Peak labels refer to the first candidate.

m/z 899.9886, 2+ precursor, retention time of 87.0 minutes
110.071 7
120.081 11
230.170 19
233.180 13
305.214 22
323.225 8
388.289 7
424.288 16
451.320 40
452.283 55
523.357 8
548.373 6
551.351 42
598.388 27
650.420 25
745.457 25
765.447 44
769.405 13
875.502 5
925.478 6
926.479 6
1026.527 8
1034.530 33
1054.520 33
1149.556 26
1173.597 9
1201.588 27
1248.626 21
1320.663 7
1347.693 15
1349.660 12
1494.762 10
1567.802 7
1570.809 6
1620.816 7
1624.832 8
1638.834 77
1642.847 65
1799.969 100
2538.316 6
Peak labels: 451.320 (y1); 598.388 (y2); 745.457 (y3); 1034.530 (y5); 1149.556 (y6); 1248.626 (y7); 1347.693 (y8); 452.283 (b1); 551.351 (b2); 650.420 (b3); 765.447 (b4); 925.478 (b5); 1054.520 (b6); 1201.588 (b7); 424.288 (a1); 523.357 (a2); 1026.527 (a6); 1173.597 (a7); 120.081 (imm(F)); 305.214 (intact tag); 926.479 (b5 M+1)
What it could be:
  [TMTpro]-FVVDC[Carbamidomethyl]EFFK[TMTpro], very high
Elemental formula: C73[13C]14H129N13[15N]4O21S; Calculated monoisotopic mass: 1797.9621 Da; Mass error: +0.3 ppm; Intensity explained: 57%; Backbone bonds with an ion: 8 of 8; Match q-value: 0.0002; Protein match: GPI inositol-deacylase (Pgap1, Q765A7); Taxon: Rattus norvegicus; Order taken from the database: none

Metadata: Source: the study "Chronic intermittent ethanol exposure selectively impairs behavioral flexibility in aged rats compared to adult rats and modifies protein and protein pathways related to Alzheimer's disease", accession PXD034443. The analysed material came from Rattus norvegicus. Hippocampus homogenized in 8 M urea/HEPES by sonication, reduced with TCEP, alkylated with iodoacetamide, trypsin digested; TMTpro labelled, fractionated, phosphopeptides enriched for phospho runs; analysed on Q Exactive HF. Proteolysis was carried out with trypsin. Analysis was carried out on Q Exactive HF.